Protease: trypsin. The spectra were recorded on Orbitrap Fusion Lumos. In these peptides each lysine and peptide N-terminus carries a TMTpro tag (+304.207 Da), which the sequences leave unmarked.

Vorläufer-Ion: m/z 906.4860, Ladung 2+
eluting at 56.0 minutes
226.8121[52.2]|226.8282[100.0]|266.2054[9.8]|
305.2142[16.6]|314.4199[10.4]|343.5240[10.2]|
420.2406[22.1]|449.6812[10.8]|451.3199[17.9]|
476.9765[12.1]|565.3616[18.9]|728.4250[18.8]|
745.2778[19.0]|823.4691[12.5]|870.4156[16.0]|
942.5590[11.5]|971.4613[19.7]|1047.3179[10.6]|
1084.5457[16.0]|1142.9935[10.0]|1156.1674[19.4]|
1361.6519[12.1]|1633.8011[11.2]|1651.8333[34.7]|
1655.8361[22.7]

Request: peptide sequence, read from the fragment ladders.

Precursor neutral mass is 1810.957 Da (m/z 906.4860, charge state 2+).

The y ions, taken from the C-terminus, build up from water plus a proton (19.018):
y1 451.3199: +432.3021 = K(+304.21)
y2 565.3616: +114.0417 = N
y3 728.4250: +163.0634 = Y
y5 942.5590: +214.1340 = tentatively L/I + T, order unknown
Final y -> MH+: 869.41 = residues not identified by this step

Reading the b ions from the N-terminus, with a proton (1.007) as the start:
b1 420.2406: +419.2333 = D with the terminal +304.21
b? 870.4156: +450.1750 = residues not identified by this step
b? 971.4613: +101.0457 = T
b? 1084.5457: +113.0844 = L/I
b? 1361.6519: +277.1062 = tentatively N + Y, order unknown
From the last b ion up to MH+ less water: 432.30 = K(+304.21)

What the steps support is D[450.1750]TLYNK; they leave the rest open. L stands for leucine or isoleucine, which have the same mass.

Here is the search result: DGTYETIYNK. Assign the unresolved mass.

450.1750 Da is GTYE, whose residues add up to 450.175.
The peptide's calculated mass is 1810.960 Da.

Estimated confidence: 99%
What each peak is:
- 420.2406: b1
- 971.4613: b6
- 565.3616: y2
- 728.4250: y3
- 451.3199: y1
- 305.2142: intact tag
- 870.4156: b5
- 1084.5457: b7
- 1361.6519: b9
- 942.5590: y5